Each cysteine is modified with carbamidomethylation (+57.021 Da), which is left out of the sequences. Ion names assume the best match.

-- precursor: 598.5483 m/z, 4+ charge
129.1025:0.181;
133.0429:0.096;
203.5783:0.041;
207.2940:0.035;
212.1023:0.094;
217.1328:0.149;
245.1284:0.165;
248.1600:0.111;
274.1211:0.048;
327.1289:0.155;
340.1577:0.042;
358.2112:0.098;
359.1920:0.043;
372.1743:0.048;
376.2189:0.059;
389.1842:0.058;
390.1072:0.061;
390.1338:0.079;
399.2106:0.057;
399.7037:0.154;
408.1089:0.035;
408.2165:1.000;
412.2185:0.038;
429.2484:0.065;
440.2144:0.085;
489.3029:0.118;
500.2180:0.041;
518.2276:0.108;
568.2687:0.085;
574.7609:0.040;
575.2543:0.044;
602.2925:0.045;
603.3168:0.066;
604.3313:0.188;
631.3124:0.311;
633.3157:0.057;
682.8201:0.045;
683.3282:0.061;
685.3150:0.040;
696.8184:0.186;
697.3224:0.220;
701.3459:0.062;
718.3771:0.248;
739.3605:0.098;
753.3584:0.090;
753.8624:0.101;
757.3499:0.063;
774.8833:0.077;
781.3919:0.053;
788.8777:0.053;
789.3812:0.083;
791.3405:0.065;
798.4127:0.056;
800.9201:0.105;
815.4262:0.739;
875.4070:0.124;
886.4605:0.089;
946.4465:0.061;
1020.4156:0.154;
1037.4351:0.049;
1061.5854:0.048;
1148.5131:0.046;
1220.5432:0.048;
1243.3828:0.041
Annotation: y1-H2O = 129.1025, Imm-C(cam) = 133.0429, internal PN = 212.1023, internal PF-CO = 217.1328, internal PF = 245.1284, y2 = 248.1600, internal IC = 274.1211, internal PND = 327.1289, y3-H2O = 358.2112, y3-NH3 = 359.1920, internal EEI = 372.1743, y3 = 376.2189, b3 = 389.1842, internal CGGD = 390.1072, internal MEE = 390.1338, y7-H2O²⁺ = 399.2106, y7-NH3²⁺ = 399.7037, y7²⁺ = 408.2165, internal PFLA = 429.2484, internal PNDL = 440.2144, y4 = 489.3029, b4-H2O = 500.2180, b4 = 518.2276, internal PNDLQ = 568.2687, b10²⁺ = 574.7609, a5 = 603.3168, y5 = 604.3313, b5 = 631.3124, b12²⁺ = 696.8184, b12²⁺ 13C = 697.3224, y6-NH3 = 701.3459, y6 = 718.3771, b13²⁺ = 753.3584, b13²⁺ 13C = 753.8624, b14²⁺ = 788.8777, b14²⁺ 13C = 789.3812, b6 = 791.3405, y15²⁺ = 800.9201, y7 = 815.4262, y8 = 886.4605, b9 = 1020.4156, b10 = 1148.5131
Rank 1: KMEEICGGDKPFLAPNDLQTK
Confidence: confident, 99%
PTMs: only the fixed ones | Chemical formula: C103H167N27O34S2 | Mass error: +1.3 ppm | Share of listed intensity explained: 83% | Backbone bonds with an ion: 14 of 20 | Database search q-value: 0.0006 | Protein: Atlastin-1 (ATL1, Q8WXF7) | Species: Homo sapiens | Precursor neutral mass: 2390.164 Da

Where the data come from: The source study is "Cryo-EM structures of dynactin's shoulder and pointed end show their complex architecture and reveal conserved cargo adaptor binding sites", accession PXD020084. The origin of the sample is Homo sapiens. The sample: run type: fraction series; material: purified dynactin complex from brain; treatment: BS3 crosslinking; dose: 1.5 mM BS3; time: 2 hours crosslinking at 4 °C; extract: strong cation exchange crosslink enrichment; fraction: SCX fractions 20-21. The peptides come from proteins digested with trypsin. The spectra were recorded on Orbitrap Fusion Lumos.